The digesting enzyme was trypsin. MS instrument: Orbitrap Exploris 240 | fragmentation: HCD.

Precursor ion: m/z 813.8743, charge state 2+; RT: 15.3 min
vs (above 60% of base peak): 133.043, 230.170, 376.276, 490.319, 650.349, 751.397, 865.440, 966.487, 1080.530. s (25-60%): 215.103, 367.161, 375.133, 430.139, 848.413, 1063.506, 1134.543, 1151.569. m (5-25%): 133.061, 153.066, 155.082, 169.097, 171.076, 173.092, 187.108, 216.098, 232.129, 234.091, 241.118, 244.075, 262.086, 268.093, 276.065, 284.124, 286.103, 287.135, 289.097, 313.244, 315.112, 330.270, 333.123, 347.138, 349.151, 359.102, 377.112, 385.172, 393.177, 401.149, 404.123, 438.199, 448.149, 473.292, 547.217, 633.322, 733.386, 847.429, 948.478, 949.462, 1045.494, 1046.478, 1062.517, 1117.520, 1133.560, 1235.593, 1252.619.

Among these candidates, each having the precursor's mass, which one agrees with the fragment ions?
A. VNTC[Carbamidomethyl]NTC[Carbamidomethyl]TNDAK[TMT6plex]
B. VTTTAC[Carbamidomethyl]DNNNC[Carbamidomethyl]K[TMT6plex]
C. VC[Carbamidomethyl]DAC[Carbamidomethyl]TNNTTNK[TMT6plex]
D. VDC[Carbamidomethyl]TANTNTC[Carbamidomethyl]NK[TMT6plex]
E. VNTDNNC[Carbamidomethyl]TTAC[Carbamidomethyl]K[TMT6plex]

Answer: D
Count of matched b and y ions: 1 for A, 2 for B, 4 for C, 12 for D and 1 for E.

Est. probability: 99%
Peak annotations: imm(C(cam)) (133.043); TA-H2O internal (155.082); TA internal (173.092); a2 (187.108); b2 (215.103); NT internal (216.098); intact tag (230.170); C[Carbamidomethyl]T-CO internal (234.091); C[Carbamidomethyl]T-H2O internal (244.075); C[Carbamidomethyl]T internal (262.086); DC[Carbamidomethyl] internal (276.065); TAN internal (287.135); C[Carbamidomethyl]TA-H2O internal (315.112); C[Carbamidomethyl]TA internal (333.123); a3 (347.138); DC[Carbamidomethyl]T-H2O internal (359.102); b3 (375.133); y1 (376.276); DC[Carbamidomethyl]T internal (377.112); DC[Carbamidomethyl]TA internal (448.149); y2-NH3 (473.292); y2 (490.319); b5 (547.217); y3-NH3 (633.322); y3 (650.349); y4-H2O (733.386); y4 (751.397); y5-H2O (847.429); y5-NH3 (848.413); y5 (865.440); y6-H2O (948.478); y6-NH3 (949.462); y6 (966.487); y7-H2O (1062.517); y7-NH3 (1063.506); y7 (1080.530); y8-H2O (1133.560); y8-NH3 (1134.543); y8 (1151.569); y9-NH3 (1235.593); y9 (1252.619)